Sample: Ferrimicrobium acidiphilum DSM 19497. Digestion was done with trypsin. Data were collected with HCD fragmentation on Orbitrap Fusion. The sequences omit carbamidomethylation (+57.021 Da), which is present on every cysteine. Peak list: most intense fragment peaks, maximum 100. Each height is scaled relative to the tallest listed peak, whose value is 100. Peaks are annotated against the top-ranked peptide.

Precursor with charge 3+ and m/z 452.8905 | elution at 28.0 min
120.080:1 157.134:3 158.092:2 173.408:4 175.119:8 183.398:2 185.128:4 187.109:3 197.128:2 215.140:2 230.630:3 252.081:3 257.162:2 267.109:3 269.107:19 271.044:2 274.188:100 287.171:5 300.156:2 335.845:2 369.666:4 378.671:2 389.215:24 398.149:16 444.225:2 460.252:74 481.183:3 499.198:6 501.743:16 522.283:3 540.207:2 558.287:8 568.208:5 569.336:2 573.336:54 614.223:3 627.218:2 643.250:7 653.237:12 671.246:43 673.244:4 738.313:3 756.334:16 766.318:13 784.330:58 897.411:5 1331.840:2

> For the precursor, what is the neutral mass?
From (m/z − 1.00728) × 3 we get 1355.650 Da.

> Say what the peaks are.
175.119 y(1)
274.188 y(2)
389.215 y(3)
460.252 y(4)
230.630 y(4)(2+)
573.336 y(5)
287.171 y(5)(2+)
269.107 b(2)
398.149 b(3)
499.198 b(4)
614.223 b(5)
671.246 b(6)
784.330 b(7)
897.411 b(8)
158.092 y(1)-NH3
257.162 y(2)-NH3
481.183 b(4)-H2O
653.237 b(6)-H2O
766.318 b(7)-H2O
643.250 a(6)
756.334 a(7)
157.134 int(LA-CO)
185.128 int(LA)
267.109 int(HE)
300.156 int(LAD)

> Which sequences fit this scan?
  MHETN(deam)GLLADVR: 0.99

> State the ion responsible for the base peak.
m/z 274.188 is assigned as y(2), that is, the last 2 residues (VR), charge 1+.

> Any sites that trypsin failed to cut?
No.

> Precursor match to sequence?
The computed m/z is 452.8907; the error is therefore -0.5 ppm.

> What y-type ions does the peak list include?
y1, y2, y3, y4 and y5.